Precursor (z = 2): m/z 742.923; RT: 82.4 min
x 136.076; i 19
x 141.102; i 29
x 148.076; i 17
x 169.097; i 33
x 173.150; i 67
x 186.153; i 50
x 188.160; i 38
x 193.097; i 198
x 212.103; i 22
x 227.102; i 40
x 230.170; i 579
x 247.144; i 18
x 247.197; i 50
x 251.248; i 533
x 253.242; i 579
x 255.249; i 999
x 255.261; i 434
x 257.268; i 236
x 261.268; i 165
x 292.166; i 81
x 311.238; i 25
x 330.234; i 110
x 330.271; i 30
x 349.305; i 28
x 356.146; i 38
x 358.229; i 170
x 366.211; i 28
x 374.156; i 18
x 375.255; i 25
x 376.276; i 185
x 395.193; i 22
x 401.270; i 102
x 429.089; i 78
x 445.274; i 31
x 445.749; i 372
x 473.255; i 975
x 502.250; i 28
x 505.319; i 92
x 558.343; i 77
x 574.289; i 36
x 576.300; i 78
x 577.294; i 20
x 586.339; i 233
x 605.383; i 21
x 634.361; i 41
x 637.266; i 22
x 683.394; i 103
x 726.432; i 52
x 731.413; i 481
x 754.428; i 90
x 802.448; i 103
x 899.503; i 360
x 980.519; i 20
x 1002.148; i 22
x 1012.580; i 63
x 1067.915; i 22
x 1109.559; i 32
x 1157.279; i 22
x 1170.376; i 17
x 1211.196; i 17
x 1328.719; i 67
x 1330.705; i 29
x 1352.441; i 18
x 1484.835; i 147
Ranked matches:
* [+229.1629]-QDLPAPEEK[+229.1629] | 99%
Modified residues: a TMT 6/10/11-plex tag on the N-terminus and a TMT 6/10/11-plex tag on K9 | Matched intensity: 46% | Residues whose order the peaks leave open: none
Fragment matches:
x 136.076; i 19; assignment ?
x 141.102; i 29; assignment ?
x 148.076; i 17; assignment ?
x 169.097; i 33; assignment ?
x 173.150; i 67; assignment ?
x 186.153; i 50; assignment ?
x 188.160; i 38; assignment ?
x 193.097; i 198; assignment ?
x 212.103; i 22; assignment ?
x 227.102; i 40; assignment ?
x 230.170; i 579; assignment tag ion
x 247.144; i 18; assignment ?
x 247.197; i 50; assignment ?
x 251.248; i 533; assignment ?
x 253.242; i 579; assignment ?
x 255.249; i 999; assignment ?
x 255.261; i 434; assignment ?
x 257.268; i 236; assignment ?
x 261.268; i 165; assignment ?
x 292.166; i 81; assignment ?
x 311.238; i 25; assignment ?
x 330.234; i 110; assignment a1
x 330.271; i 30; assignment ?
x 349.305; i 28; assignment ?
x 356.146; i 38; assignment int. PEE
x 358.229; i 170; assignment b1
x 366.211; i 28; assignment y4^2+
x 374.156; i 18; assignment ?
x 375.255; i 25; assignment ?
x 376.276; i 185; assignment y1
x 395.193; i 22; assignment int. PAPE
x 401.270; i 102; assignment ?
x 429.089; i 78; assignment ?
x 445.274; i 31; assignment ?
x 445.749; i 372; assignment ?
x 473.255; i 975; assignment b2
x 502.250; i 28; assignment ?
x 505.319; i 92; assignment y2
x 558.343; i 77; assignment a3
x 574.289; i 36; assignment ?
x 576.300; i 78; assignment ?
x 577.294; i 20; assignment ?
x 586.339; i 233; assignment b3
x 605.383; i 21; assignment ?
x 634.361; i 41; assignment y3
x 637.266; i 22; assignment ?
x 683.394; i 103; assignment b4
x 726.432; i 52; assignment a5
x 731.413; i 481; assignment y4
x 754.428; i 90; assignment b5
x 802.448; i 103; assignment y5
x 899.503; i 360; assignment y6
x 980.519; i 20; assignment b7
x 1002.148; i 22; assignment ?
x 1012.580; i 63; assignment y7
x 1067.915; i 22; assignment ?
x 1109.559; i 32; assignment b8
x 1157.279; i 22; assignment ?
x 1170.376; i 17; assignment ?
x 1211.196; i 17; assignment ?
x 1328.719; i 67; assignment ?
x 1330.705; i 29; assignment ?
x 1352.441; i 18; assignment ?
x 1484.835; i 147; assignment precursor

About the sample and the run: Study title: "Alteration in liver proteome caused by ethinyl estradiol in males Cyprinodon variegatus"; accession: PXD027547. Sample source (organism): Cyprinodon variegatus. Recorded for this sample: run type: fraction series; material: liver; sex: male; TMT mix: 5 ethinyl estradiol 100 ng/L pools and 5 solvent control (DMSO) pools; time: 7 days exposure. Digested with trypsin. For these measurements the instrument was LTQ Orbitrap Elite.